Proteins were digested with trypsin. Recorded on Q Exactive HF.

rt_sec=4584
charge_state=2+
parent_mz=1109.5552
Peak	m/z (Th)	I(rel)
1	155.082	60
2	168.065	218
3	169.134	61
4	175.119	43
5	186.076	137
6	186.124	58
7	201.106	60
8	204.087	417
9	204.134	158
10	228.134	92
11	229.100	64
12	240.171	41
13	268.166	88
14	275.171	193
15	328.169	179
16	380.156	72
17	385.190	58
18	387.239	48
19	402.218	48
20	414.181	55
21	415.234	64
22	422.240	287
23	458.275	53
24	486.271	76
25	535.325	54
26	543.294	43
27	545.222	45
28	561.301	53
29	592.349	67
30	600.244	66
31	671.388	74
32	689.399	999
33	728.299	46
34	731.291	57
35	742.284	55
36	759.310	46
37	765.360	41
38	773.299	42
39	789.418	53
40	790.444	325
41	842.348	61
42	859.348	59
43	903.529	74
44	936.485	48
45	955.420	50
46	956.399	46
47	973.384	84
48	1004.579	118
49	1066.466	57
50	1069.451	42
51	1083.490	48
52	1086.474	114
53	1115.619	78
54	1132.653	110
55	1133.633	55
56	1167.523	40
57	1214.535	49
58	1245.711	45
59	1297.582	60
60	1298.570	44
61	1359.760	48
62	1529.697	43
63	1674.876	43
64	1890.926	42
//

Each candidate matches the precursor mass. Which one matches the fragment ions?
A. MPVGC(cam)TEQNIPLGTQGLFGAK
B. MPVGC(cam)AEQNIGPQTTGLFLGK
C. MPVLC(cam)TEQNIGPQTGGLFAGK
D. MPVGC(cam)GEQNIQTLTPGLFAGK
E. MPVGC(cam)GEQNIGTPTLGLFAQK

Best fit: D

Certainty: 0.99
Assigned peaks: y7 689.399, y8 790.444, y4 422.240, y3 275.171, b3 328.169, y2 204.134, y10 1004.579, b10 1086.474, y11 1132.653, internal NI 228.134, internal PGL 268.166, b9 973.384, y11-NH3 1115.619, internal PGLFA 486.271, y9 903.529, y13-H2O++ 671.388, y6 592.349, internal PVGC(cam)GE 600.244, b2 229.100, internal PGLF 415.234, a2 201.106, b12-H2O 1297.582, internal PG 155.082, b8 859.348, b4 385.190, y2-H2O 186.124, b7 731.291, internal PVGC(cam) 414.181, y5 535.325, b11 1214.535, y13 1359.760, y12 1245.711, b5 545.222, b12-NH3 1298.570, internal PGLFAG 543.294, b14 1529.697, b10-NH3 1069.451, y18 1890.926